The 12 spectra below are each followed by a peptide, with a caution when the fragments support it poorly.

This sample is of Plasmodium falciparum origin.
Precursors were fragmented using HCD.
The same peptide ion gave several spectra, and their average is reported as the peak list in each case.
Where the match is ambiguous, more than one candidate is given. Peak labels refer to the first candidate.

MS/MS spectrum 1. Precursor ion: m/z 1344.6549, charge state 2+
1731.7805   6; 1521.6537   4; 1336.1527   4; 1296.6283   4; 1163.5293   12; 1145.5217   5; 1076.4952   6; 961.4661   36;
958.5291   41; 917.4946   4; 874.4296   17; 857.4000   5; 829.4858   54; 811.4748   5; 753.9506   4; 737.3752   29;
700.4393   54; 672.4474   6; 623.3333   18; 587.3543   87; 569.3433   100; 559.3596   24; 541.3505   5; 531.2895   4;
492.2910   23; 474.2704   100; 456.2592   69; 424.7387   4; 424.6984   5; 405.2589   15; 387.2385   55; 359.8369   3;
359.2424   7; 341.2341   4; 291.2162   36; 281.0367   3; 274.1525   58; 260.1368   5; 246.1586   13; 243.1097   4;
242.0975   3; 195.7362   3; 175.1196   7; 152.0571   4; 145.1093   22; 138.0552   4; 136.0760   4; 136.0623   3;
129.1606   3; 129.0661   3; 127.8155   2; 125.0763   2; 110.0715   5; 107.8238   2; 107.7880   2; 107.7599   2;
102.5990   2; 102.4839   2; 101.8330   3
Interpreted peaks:
y(1) +K[+144.1021]: 291.22
y(2) +N: 405.26
y(3) +S: 492.29
y(4) +M: 623.33
y(5) +N: 737.38
y(6) +H: 874.43
y(7) +S: 961.47
y(8) +D: 1076.50
y(9) +S: 1163.53
b(1) +[+144.1021]-E: 274.15
b(2) +I: 387.24
b(3) +S: 474.27
b(4) +L: 587.35
b(5) +L: 700.44
b(6) +E: 829.49
b(7) +E: 958.53
y(9)-H2O: 1145.52
b(3)-H2O: 456.26
b(4)-H2O: 569.34
b(6)-H2O: 811.47
a(1): 246.16
a(2): 359.24
a(4): 559.36
a(5): 672.45
prec-NH3^2: 1336.15
immonium H: 110.07
tag ion: 145.11
Suggested sequence: [+144.1021]-EISLLEEPLNENSDSHNMSNK[+144.1021]
Estimated probability: 99%
Elemental formula: C106[13C]6H182N30[15N]2O42S; Monoisotopic mass: 2687.2952 Da; Matched intensity: 89%

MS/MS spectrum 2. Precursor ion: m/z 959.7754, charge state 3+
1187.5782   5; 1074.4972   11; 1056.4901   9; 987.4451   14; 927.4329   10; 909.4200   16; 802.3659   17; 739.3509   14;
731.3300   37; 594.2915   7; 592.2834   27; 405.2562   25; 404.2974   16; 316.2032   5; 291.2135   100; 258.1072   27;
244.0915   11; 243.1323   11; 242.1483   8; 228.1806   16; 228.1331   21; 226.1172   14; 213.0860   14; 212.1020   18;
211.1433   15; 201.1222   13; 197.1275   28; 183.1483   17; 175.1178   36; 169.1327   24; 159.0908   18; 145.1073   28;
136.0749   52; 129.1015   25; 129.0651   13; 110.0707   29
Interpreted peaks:
y(1) +R: 175.12
y(6): 731.33
y(7) +A: 802.37
y(9) +GQ: 987.45
b(4): 592.28
b(5) +F: 739.35
b(7) +ST: 927.43
b(8) +F: 1074.50
b(9) +L: 1187.58
b(7)-H2O: 909.42
b(8)-H2O: 1056.49
int AGV: 228.13
int EAG: 258.11
tag ion: 145.11
Suggested sequence: [+144.1021]-FGQDFSTFLEAGVEM[+15.9949]AGQAPSQEDR
Estimated probability: 90%
Elemental formula: C121[13C]3H185N32[15N]O44S; Monoisotopic mass: 2876.3045 Da; Matched intensity: 36%

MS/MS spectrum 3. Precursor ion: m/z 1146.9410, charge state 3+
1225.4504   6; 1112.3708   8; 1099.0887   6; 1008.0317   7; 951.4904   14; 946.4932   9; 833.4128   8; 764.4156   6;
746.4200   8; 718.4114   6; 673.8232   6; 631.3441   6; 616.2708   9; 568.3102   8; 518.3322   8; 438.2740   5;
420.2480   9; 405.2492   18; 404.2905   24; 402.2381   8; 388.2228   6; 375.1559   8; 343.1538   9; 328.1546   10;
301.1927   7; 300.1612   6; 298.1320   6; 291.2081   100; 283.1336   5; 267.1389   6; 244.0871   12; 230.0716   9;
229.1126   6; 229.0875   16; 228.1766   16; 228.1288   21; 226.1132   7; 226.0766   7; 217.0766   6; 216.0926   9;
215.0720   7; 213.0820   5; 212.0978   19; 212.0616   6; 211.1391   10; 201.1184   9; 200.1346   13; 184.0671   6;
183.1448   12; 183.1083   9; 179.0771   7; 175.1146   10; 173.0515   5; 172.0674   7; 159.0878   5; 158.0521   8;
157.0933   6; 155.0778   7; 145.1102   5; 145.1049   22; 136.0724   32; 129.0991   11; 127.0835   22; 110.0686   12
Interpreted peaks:
y(1) +K[+144.1021]: 291.21
y(2) +L: 404.29
y(3) +N: 518.33
y(5) +NN: 746.42
b(2) +[+144.1021]-DD: 375.16
b(5) +K[+144.1021]GE: 833.41
b(6) +I: 946.49
b(14)^2: 951.49
b(15)^2 +I: 1008.03
b(9)-NH3^2: 673.82
b(17)-H2O^2: 1099.09
tag ion: 145.10
Suggested sequence: [+144.1021]-DDK[+144.1021]GEITC[+57.0215]RPIISQILSMFAENNNLK[+144.1021]
Estimated probability: 90%
Elemental formula: C140[13C]9H248N39[15N]3O46S2; Monoisotopic mass: 3437.8012 Da; Matched intensity: 31%

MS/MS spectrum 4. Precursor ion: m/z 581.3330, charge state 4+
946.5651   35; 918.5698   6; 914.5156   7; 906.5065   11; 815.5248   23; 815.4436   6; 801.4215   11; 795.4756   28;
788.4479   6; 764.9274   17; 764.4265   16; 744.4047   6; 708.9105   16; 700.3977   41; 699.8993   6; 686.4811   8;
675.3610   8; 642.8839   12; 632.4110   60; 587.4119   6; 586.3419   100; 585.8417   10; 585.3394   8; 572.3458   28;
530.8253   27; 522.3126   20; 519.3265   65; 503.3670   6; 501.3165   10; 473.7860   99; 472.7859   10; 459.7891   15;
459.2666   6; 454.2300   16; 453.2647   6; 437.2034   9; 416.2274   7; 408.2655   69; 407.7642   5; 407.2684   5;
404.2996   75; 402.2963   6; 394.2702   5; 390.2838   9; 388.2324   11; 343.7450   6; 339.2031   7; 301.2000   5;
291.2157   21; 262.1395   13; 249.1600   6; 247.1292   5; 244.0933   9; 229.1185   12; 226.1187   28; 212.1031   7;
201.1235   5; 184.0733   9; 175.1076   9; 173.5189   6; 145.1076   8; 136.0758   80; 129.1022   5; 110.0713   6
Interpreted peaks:
y(2) +K[+144.1021]L: 404.30
y(3) +D: 519.33
y(4) +L: 632.41
y(5) +Y: 795.48
b(3) +[+144.1021]-GIK[+144.1021]: 587.41
b(4) +V: 686.48
b(4)^2: 343.75
b(5) +E: 815.52
b(5)^2: 408.27
b(6) +M: 946.57
b(6)^2: 473.79
b(7)^2 +P: 522.31
b(8)^2 +Q: 586.34
b(9)^2 +L: 642.88
b(10)^2 +D: 700.40
b(11)^2 +Q: 764.43
y(3)-H2O: 501.32
y(6)-NH3: 906.51
y(6)-H2O^2: 453.26
a(6): 918.57
int VE-CO: 201.12
int PQ: 226.12
int VE: 229.12
int DQ: 244.09
int PQL: 339.20
int DK[+144.1021]: 388.23
int PQLD: 454.23
immonium Y: 136.08
tag ion: 145.11
b(11)^2 M+1: 764.93
Suggested sequence: [+144.1021]-GIK[+144.1021]VEMPQLDQYLDK[+144.1021]L
Estimated probability: 99%
Elemental formula: C97[13C]9H176N23[15N]3O29S; Monoisotopic mass: 2321.3030 Da; Matched intensity: 74%

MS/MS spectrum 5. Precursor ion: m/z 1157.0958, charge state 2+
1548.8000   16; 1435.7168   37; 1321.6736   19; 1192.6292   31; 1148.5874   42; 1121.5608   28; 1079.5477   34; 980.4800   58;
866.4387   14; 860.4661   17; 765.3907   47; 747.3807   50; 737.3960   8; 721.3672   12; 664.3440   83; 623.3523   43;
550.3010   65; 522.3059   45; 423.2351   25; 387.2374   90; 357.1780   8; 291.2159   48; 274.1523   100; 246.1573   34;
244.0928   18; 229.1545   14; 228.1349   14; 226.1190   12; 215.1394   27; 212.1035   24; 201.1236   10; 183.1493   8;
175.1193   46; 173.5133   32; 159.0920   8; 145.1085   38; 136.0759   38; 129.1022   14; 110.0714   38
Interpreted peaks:
y(1) +R: 175.12
y(3) +TF: 423.24
y(5) +SI: 623.35
y(7) +NE: 866.44
y(8) +N: 980.48
y(9) +V: 1079.55
y(10) +L: 1192.63
y(11) +E: 1321.67
y(12) +N: 1435.72
y(13) +L: 1548.80
b(1) +[+144.1021]-E: 274.15
b(2) +L: 387.24
b(3) +Y: 550.30
b(4) +N: 664.34
b(5) +T: 765.39
b(8) +LNE: 1121.56
b(5)-H2O: 747.38
b(6)-H2O: 860.47
a(1): 246.16
a(3): 522.31
a(5): 737.40
prec-NH3^2: 1148.59
int SI: 201.12
int TL: 215.14
int LN: 228.13
int NE: 244.09
int LNE: 357.18
immonium Y: 136.08
tag ion: 145.11
Suggested sequence: [+144.1021]-ELYNTLNELVNNESITFR
Estimated probability: 99%
Elemental formula: C99[13C]3H161N26[15N]O34; Monoisotopic mass: 2312.1770 Da; Matched intensity: 84%

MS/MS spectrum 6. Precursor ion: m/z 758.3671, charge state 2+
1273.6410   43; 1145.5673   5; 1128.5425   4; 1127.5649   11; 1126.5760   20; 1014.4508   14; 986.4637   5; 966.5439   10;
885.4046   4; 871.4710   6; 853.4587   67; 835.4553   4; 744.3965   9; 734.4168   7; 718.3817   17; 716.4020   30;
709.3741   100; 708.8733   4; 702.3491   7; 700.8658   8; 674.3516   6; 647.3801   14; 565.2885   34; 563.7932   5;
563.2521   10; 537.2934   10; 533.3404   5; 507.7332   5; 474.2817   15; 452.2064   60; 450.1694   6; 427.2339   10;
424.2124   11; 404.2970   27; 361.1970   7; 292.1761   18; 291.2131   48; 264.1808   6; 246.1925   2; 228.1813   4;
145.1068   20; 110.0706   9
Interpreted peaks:
y(1) +K[+144.1021]: 291.21
y(2) +I: 404.30
y(3) +E: 533.34
y(4) +N: 647.38
b(1) +[+144.1021]-F: 292.18
b(2) +C[+57.0215]: 452.21
b(3) +I: 565.29
b(4) +H: 702.35
y(5)-H3PO4: 716.40
y(6)-H3PO4: 853.46
y(6)-H3PO4^2: 427.23
y(7)-H3PO4: 966.54
y(8)-H3PO4: 1126.58
y(8)-H3PO4^2: 563.79
b(6)-H3PO4: 885.40
b(7)-H3PO4: 1014.45
b(7)-H3PO4^2: 507.73
a(1): 264.18
a(2): 424.21
a(3): 537.29
a(4): 674.35
prec-H3PO4^2: 709.37
immonium H: 110.07
tag ion: 145.11
y(8)-H3PO4 M+1: 1127.56
Suggested sequence: [+144.1021]-FC[+57.0215]IHS[+79.9663]NEIK[+144.1021]
Estimated probability: 99%
Elemental formula: C58[13C]6H103N16[15N]2O20PS; Monoisotopic mass: 1514.7196 Da; Matched intensity: 78%

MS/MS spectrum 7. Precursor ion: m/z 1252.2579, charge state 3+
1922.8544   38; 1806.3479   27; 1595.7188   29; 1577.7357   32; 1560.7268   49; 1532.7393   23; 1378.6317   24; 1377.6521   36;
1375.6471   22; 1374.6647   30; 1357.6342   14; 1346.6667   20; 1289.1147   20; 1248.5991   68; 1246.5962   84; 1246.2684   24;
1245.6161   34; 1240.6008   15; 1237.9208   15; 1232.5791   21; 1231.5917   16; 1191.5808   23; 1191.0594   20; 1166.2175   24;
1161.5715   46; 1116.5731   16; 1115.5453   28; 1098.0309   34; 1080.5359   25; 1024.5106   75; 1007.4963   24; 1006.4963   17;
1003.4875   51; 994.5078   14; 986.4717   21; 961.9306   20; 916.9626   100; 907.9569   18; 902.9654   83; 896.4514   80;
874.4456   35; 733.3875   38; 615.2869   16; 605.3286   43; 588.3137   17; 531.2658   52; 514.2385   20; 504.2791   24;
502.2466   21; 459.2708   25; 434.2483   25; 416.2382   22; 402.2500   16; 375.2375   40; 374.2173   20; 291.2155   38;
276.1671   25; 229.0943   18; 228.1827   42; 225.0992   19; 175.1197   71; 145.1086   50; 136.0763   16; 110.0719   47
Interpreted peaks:
y(1) +R: 175.12
y(2) +T: 276.17
y(3) +V: 375.24
y(4) +E: 504.28
y(5) +T: 605.33
y(6) +Q: 733.39
y(7) +Y: 896.45
y(8) +Q: 1024.51
y(9) +H: 1161.57
y(10) +S: 1248.60
y(11) +E: 1377.65
y(13) +SM: 1595.72
y(16) +PTE: 1922.85
y(16)^2: 961.93
y(17)^2 +K[+144.1021]: 1098.03
y(19)^2 +GE: 1191.06
b(2) +[+144.1021]-DR: 416.24
b(3) +D: 531.27
b(6) +TLE: 874.45
b(7) +E: 1003.49
b(7)^2: 502.25
b(8) +I: 1116.57
b(9) +E: 1245.62
b(10) +E: 1374.66
b(12) +GE: 1560.73
b(13)^2 +K[+144.1021]: 916.96
b(16)^2 +PTE: 1080.54
y(8)-H2O: 1006.50
y(8)-NH3: 1007.50
b(3)-NH3: 514.24
b(4)-NH3: 615.29
b(7)-NH3: 986.47
b(10)-NH3: 1357.63
b(13)-H2O^2: 907.96
b(17)-NH3^2: 1115.55
a(10): 1346.67
a(12): 1532.74
prec-H2O^3: 1246.27
prec-NH3^3: 1246.60
int SH: 225.10
int EK[+144.1021]: 402.25
int GEK[+144.1021]: 459.27
int EGEK[+144.1021]: 588.31
immonium H: 110.07
immonium Y: 136.08
tag ion: 145.11
y(19)^2 M+1: 1191.58
b(10) M+1: 1375.65
Suggested sequence: [+144.1021]-DRDTLEEIEEGEK[+144.1021]PTESMESHQYQTEVTR
Estimated probability: 99%
Elemental formula: C150[13C]6H248N42[15N]2O61S; Monoisotopic mass: 3753.7519 Da; Matched intensity: 79%

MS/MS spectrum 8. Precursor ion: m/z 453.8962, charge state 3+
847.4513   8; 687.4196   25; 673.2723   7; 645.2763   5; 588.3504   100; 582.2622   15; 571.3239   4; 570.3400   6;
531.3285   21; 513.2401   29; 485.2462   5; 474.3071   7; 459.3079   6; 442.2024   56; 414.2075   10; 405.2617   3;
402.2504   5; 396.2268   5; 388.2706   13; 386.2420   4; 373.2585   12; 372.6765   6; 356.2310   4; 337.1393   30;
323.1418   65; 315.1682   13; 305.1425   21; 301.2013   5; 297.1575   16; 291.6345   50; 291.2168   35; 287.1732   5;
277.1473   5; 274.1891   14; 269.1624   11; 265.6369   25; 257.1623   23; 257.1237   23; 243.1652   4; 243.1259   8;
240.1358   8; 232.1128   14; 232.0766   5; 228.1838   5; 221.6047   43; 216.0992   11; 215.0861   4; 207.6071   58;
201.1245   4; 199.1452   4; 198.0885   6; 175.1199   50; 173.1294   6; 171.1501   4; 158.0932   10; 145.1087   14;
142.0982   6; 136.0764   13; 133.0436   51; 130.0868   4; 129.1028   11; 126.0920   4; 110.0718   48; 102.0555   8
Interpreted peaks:
y(1) +R: 175.12
y(2) +V: 274.19
y(3) +V: 373.26
y(4) +T: 474.31
y(5) +G: 531.33
y(6) +G: 588.35
y(7) +V: 687.42
y(8) +C[+57.0215]: 847.45
b(1) +[+144.1021]-C[+57.0215]: 305.14
b(2) +H: 442.20
b(2)^2: 221.60
b(3) +A: 513.24
b(3)^2: 257.12
b(4) +C[+57.0215]: 673.27
b(4)^2: 337.14
y(1)-NH3: 158.09
y(2)-NH3: 257.16
y(3)-NH3: 356.23
y(6)-H2O: 570.34
y(6)-NH3: 571.32
a(1): 277.15
a(2): 414.21
a(3): 485.25
a(4): 645.28
int VV-CO: 171.15
int TV-CO: 173.13
int GGT-H2O: 198.09
int VV: 199.15
int TV: 201.12
int GGT: 216.10
int AC[+57.0215]: 232.08
int VGGT: 315.17
immonium H: 110.07
immonium C(cam): 133.04
tag ion: 145.11
Suggested sequence: [+144.1021]-C[+57.0215]HAC[+57.0215]VGGTVVR
Estimated probability: 99%
Elemental formula: C52[13C]3H94N19[15N]O16S2; Monoisotopic mass: 1358.6669 Da; Matched intensity: 62%

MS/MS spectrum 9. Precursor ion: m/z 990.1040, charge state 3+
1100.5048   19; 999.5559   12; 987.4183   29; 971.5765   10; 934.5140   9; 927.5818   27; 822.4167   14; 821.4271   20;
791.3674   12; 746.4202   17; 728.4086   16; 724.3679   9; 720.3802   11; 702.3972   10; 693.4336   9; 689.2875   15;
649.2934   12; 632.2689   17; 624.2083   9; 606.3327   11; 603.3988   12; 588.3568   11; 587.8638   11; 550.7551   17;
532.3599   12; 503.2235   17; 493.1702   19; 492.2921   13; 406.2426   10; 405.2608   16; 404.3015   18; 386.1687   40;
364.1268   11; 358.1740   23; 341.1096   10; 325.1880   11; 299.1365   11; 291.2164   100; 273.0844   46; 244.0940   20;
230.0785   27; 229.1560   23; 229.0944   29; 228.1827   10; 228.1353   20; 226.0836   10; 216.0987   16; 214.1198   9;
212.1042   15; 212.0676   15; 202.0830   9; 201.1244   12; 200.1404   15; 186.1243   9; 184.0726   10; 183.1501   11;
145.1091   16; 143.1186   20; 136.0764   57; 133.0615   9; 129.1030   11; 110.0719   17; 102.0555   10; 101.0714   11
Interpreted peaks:
y(1) +K[+144.1021]: 291.22
y(2) +D: 406.24
b(3) +[+144.1021]-END: 503.22
b(4) +E: 632.27
b(5) +G: 689.29
b(8) +PSN: 987.42
b(9) +I: 1100.50
y(4)-H3PO4: 588.36
y(6)-H3PO4: 746.42
int PSN: 299.14
immonium E: 102.06
immonium Y: 136.08
tag ion: 145.11
Suggested sequence: [+144.1021]-ENDEGPSNIFYEENNEVGTS[+79.9663]LDK[+144.1021]
Estimated probability: 75%
Runners-up: [+144.1021]-ENDEGPSNIFYEENNEVGT[+79.9663]SLDK[+144.1021], probability 15%

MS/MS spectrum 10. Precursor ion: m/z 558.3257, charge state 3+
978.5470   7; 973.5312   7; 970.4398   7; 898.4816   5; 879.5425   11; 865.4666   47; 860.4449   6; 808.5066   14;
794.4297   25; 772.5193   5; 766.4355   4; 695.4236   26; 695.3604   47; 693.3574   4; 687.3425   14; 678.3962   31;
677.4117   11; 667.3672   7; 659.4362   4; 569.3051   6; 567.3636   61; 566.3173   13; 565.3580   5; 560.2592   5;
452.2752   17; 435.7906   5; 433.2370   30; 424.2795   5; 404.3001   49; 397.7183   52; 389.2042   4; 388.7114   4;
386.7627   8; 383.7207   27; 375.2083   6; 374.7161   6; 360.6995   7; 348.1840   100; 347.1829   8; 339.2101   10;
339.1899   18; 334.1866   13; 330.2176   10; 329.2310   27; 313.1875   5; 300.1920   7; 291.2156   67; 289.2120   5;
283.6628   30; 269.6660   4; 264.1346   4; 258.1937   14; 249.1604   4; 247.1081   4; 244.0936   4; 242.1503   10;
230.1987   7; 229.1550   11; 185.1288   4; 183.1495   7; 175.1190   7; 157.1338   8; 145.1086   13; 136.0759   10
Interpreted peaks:
y(1) +K[+144.1021]: 291.22
y(2) +I: 404.30
y(3) +Y: 567.36
y(4) +Q: 695.42
y(5) +I: 808.51
y(6) +A: 879.54
b(2) +[+144.1021]-GH: 339.19
b(3) +I: 452.28
b(4) +N: 566.32
b(4)^2: 283.66
b(5) +E: 695.36
b(5)^2: 348.18
b(6) +V: 794.43
b(6)^2: 397.72
b(7) +A: 865.47
b(7)^2: 433.24
b(8) +I: 978.55
y(4)-H2O: 677.41
y(4)-NH3: 678.40
b(6)-H2O^2: 388.71
b(6)-NH3^2: 389.20
a(3): 424.28
a(5): 667.37
a(6): 766.44
int AI-CO: 157.13
int AI: 185.13
int IQ: 242.15
int NE: 244.09
int AIQ: 313.19
immonium Y: 136.08
tag ion: 145.11
Suggested sequence: [+144.1021]-GHINEVAIQYIK[+144.1021]
Estimated probability: 99%
Elemental formula: C71[13C]6H125N19[15N]2O20; Monoisotopic mass: 1671.9552 Da; Matched intensity: 73%

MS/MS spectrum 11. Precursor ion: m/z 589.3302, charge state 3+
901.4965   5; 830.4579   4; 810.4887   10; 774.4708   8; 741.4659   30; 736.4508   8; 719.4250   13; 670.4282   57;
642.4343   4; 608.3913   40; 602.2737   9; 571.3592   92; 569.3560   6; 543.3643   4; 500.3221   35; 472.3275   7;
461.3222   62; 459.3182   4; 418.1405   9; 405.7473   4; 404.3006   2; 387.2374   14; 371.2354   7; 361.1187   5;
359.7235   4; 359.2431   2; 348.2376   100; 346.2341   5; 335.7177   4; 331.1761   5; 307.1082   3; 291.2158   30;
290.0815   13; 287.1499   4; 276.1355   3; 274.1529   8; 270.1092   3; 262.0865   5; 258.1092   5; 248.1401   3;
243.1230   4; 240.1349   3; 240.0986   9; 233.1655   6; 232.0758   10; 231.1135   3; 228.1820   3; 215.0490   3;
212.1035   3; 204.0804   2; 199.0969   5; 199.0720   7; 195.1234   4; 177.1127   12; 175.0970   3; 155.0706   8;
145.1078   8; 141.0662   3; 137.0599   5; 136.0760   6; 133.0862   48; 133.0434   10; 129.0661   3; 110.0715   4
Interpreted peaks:
y(1) +K[+144.1021]: 291.22
y(2) +G: 348.24
y(3) +L: 461.32
y(4) +F: 608.39
y(5) +Q: 736.45
b(1) +[+144.1021]-E: 274.15
b(2) +L: 387.24
b(3) +L: 500.32
b(4) +A: 571.36
b(5) +V: 670.43
b(6) +A: 741.47
b(7) +C[+57.0215]: 901.50
y(5)-NH3: 719.43
a(2): 359.24
a(3): 472.33
a(4): 543.36
a(5): 642.43
int AC[+57.0215]-CO: 204.08
int AC[+57.0215]: 232.08
int EQ-H2O: 240.10
int QF-CO: 248.14
int EQ: 258.11
int C[+57.0215]E-CO: 262.09
int QF: 276.14
int C[+57.0215]E: 290.08
int AC[+57.0215]E: 361.12
int C[+57.0215]EQ: 418.14
immonium C(cam): 133.04
tag ion: 145.11
Suggested sequence: [+144.1021]-ELLAVAC[+57.0215]EQFLGK[+144.1021]
Estimated probability: 99%
Elemental formula: C74[13C]6H132N18[15N]2O22S; Monoisotopic mass: 1764.9688 Da; Matched intensity: 73%

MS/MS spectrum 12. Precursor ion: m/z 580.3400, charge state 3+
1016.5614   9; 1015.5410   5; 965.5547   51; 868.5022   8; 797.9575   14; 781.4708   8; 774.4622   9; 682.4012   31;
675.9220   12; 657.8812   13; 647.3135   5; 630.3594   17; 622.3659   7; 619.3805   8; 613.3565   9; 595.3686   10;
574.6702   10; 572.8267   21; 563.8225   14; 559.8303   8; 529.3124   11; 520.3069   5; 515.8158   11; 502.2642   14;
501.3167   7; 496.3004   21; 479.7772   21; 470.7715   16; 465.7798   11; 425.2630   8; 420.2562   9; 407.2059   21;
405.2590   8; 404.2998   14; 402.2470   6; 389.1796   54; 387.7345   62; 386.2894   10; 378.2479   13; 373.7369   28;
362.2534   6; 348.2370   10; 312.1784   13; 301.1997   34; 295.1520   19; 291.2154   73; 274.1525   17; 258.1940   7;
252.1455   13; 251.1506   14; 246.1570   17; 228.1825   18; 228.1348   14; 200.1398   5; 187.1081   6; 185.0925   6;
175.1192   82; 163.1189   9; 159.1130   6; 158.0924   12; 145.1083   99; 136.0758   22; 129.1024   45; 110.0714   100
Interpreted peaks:
y(1) +R: 175.12
y(2) +H: 312.18
y(3) +L: 425.26
y(4) +A: 496.30
y(5) +V: 595.37
y(6) +S: 682.40
y(7) +V: 781.47
y(8) +S: 868.50
y(9) +P: 965.55
y(10)^2 +K[+144.1021]: 619.38
y(11)^2 +L: 675.92
b(1) +[+144.1021]-E: 274.15
b(2) +D: 389.18
b(3) +L: 502.26
b(4) +K[+144.1021]: 774.46
b(4)^2: 387.73
b(6)^2 +PS: 479.78
b(7)^2 +V: 529.31
b(8)^2 +S: 572.83
b(9)^2 +V: 622.37
b(10)^2 +A: 657.88
y(1)-NH3: 158.09
y(2)-NH3: 295.15
b(6)-H2O^2: 470.77
b(7)-H2O^2: 520.31
b(8)-H2O^2: 563.82
b(9)-H2O^2: 613.36
a(1): 246.16
prec-NH3^3: 574.67
int SV-CO: 159.11
int PS: 185.09
int SV: 187.11
int LH: 251.15
int LK[+144.1021]: 386.29
int DLK[+144.1021]: 501.32
immonium H: 110.07
tag ion: 145.11
Suggested sequence: [+144.1021]-EDLK[+144.1021]PSVSVALHR
Estimated probability: 99%
Elemental formula: C71[13C]6H131N21[15N]2O22; Monoisotopic mass: 1737.9981 Da; Matched intensity: 66%